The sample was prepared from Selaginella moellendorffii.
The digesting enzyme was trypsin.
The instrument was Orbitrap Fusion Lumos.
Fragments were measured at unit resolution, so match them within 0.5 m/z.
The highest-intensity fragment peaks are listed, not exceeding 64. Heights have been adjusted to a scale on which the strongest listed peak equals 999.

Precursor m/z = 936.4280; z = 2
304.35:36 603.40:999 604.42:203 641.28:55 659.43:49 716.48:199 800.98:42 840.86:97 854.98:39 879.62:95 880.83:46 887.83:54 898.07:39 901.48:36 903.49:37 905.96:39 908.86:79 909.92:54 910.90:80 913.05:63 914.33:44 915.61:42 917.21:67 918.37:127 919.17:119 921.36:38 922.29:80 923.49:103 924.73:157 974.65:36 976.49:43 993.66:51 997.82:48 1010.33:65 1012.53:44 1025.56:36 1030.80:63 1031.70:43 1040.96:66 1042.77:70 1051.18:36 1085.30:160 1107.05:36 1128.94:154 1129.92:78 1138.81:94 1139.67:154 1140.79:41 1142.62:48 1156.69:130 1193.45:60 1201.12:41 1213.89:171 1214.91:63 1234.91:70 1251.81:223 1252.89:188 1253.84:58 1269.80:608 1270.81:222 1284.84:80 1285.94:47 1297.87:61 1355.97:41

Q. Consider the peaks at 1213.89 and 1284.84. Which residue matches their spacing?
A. The gap equals 70.95 and corresponds to alanine (A), which has a residue mass of 71.04.

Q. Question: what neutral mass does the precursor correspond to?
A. It is 1870.841 Da, since (m/z − 1.00728) × 2 gives that value.

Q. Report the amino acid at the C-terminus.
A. Arginine (R).

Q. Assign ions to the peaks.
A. 304.35 y2, 603.40 y5, 604.42 y5 iso1, 659.43 b7, 716.48 b8 or y6, 879.62 y7, 976.49 b10-NH3, 993.66 b10, 1025.56 y8-NH3, 1042.77 y8, 1139.67 b11-NH3 or y9-NH3, 1156.69 y9 or b11, 1213.89 y10, 1214.91 y10 iso1, 1251.81 b12-H2O, 1252.89 b12-H2O iso1, 1269.80 b12, 1270.81 b12 iso1, 1284.84 y11, 1285.94 y11 iso1

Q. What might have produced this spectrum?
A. ATESQAAGNYYIPSDER
ID confidence: 99%